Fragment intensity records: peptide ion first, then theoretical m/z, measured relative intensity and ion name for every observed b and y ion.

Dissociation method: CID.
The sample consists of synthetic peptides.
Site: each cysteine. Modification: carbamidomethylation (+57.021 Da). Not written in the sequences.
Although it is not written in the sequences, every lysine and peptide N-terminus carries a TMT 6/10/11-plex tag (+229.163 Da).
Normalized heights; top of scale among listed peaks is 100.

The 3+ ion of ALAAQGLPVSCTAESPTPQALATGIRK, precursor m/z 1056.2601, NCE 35
376.276 4 y1
414.291 7 b2
437.787 2 y6^2+
485.328 13 b3
494.329 4 y7^2+
529.848 3 y8^2+
532.377 3 y2
556.366 11 b4
642.404 28 y10^2+
684.424 22 b5
692.927 3 y11^2+
702.482 3 y4
741.446 58 b6
784.970 51 y13^2+
803.530 8 y5
849.491 9 y14^2+
854.530 97 b7
874.567 11 y6
885.010 9 y15^2+
935.533 2 y16^2+
951.582 4 b8
987.651 4 y7
1015.549 7 y17^2+
1058.688 3 y8
1108.599 2 y19^2+
1137.683 5 b10
1157.125 100 y20^2+
1186.747 3 y9
1213.667 5 y21^2+
1242.178 21 y22^2+
1283.800 25 y10
1297.714 16 b11
1306.207 9 y23^2+
1341.726 20 y24^2+
1377.245 21 y25^2+
1384.847 6 y11
1396.252 7 b26^2+
1398.761 2 b12
1433.786 15 y26^2+
1469.798 12 b13
1481.900 33 y12
1568.932 11 y13
1598.841 14 b14
1685.873 9 b15
1697.975 5 y14
1769.012 1 y15
1883.973 6 b17

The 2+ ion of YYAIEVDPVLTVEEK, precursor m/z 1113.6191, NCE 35
376.276 11 y1
393.234 6 b1
505.318 9 y2
556.297 11 b2
627.334 22 b3
629.858 2 y9^2+
634.361 7 y3
733.429 8 y4
740.418 17 b4
743.914 1 y11^2+
834.477 14 y5
835.974 2 y13^2+
869.461 43 b5
947.561 10 y6
968.529 27 b6
1046.630 3 y7
1083.556 97 b7
1143.682 100 y8
1180.609 1 b8
1258.709 38 y9
1279.677 6 b9
1357.778 17 y10
1392.761 6 b10
1486.820 22 y11
1493.809 8 b11
1592.877 2 b12
1599.904 8 y12
1670.941 12 y13
1721.920 4 b13
1834.005 7 y14
1850.963 6 b14

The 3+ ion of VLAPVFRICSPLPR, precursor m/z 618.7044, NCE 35
175.119 2 y1
241.658 1 y4^2+
272.172 13 y2
329.239 36 b1
385.256 3 y3
442.323 31 b2
482.309 30 y4
499.782 5 y8^2+
506.829 35 b7^2+
513.360 81 b3
563.371 5 b8^2+
569.341 31 y5
573.316 8 y9^2+
610.413 8 b4
643.386 16 b9^2+
671.377 40 y11^2+
686.902 33 b10^2+
706.895 26 y12^2+
709.481 60 b5
729.371 51 y6
735.429 14 b11^2+
763.437 100 y13^2+
791.971 99 b12^2+
840.497 20 b13^2+
842.455 58 y7
856.549 11 b6
1372.797 1 b10

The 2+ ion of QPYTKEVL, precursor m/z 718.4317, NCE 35
358.229 45 b1
359.239 6 y4^2+
538.829 10 b5^2+
539.821 3 y7^2+
603.350 48 b6^2+
618.345 4 b3
652.884 65 b7^2+
818.518 6 y5
981.582 3 y6
1078.635 100 y7